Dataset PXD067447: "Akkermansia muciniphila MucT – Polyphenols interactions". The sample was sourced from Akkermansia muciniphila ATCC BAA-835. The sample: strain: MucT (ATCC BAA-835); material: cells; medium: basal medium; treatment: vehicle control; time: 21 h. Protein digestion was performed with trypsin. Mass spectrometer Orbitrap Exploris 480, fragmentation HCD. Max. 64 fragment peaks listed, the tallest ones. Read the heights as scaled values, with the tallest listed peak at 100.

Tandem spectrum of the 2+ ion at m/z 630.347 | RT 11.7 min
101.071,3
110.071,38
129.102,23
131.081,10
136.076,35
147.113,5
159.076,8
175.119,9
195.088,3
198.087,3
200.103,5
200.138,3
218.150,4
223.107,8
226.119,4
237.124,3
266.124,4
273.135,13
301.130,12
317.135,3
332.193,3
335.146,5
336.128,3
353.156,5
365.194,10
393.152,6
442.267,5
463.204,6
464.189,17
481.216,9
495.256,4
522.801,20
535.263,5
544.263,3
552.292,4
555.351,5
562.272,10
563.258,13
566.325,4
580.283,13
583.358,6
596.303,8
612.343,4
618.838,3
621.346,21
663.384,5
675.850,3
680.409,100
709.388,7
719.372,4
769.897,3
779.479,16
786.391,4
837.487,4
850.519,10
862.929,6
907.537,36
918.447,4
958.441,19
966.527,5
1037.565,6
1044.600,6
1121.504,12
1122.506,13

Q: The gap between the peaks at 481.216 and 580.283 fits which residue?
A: That is a gap of 99.067, so it matches valine (V) (residue mass 99.068).

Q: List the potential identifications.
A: {"QSHGAVPPPTLR": "99%"}

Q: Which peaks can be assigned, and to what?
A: 175.119 -> y1, 583.358 -> y5, 680.409 -> y6, 779.479 -> y7, 850.519 -> y8, 907.537 -> y9, 1044.600 -> y10, 522.801 -> y10++, 566.325 -> y11++, 353.156 -> b3, 481.216 -> b5, 580.283 -> b6, 663.384 -> y6-NH3, 332.193 -> y6-NH3++, 198.087 -> b2-H2O, 335.146 -> b3-H2O, 336.128 -> b3-NH3, 393.152 -> b4-NH3, 463.204 -> b5-H2O, 464.189 -> b5-NH3, 562.272 -> b6-H2O, 563.258 -> b6-NH3, 101.071 -> a1, 552.292 -> a6, 621.346 -> p-H2O++, 195.088 -> internal-HG, 266.124 -> internal-HGA, 365.194 -> internal-HGAV, 110.071 -> Imm-H
Probably mixed in: ASYTNKQGETSNAQAEKITYNAK/4 at m/z 630.06, with 147.113 -> y1, 159.076 -> b2, 218.150 -> y2, 495.256 -> y4, 596.303 -> y5, 709.388 -> y6, 837.487 -> y7, 966.527 -> y8, 1037.565 -> y9